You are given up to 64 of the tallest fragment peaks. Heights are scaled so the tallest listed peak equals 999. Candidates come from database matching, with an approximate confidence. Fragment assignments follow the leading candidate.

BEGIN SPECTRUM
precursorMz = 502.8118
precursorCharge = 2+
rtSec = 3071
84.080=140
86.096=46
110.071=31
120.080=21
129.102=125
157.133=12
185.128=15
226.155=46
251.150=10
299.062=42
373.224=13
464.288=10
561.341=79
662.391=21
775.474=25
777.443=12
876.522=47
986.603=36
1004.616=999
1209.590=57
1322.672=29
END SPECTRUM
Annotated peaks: 464.288 is y4, 561.341 is y5, 662.391 is y6, 775.474 is y7, 876.522 is y8, 1004.616 is precursor, 84.080 is imm. K-NH3, 86.096 is imm. L/I, 120.080 is imm. F
Leading candidate: KTLTPKFGL
Conf.: probable, 90%
Mods: none
Precursor mass error: +2.4 ppm
Cleavages seen: 5 of 8
Species: Homo sapiens

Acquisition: Sample species: Homo sapiens. The peptides went into the measurement without being digested by a protease. MS instrument: Orbitrap Fusion.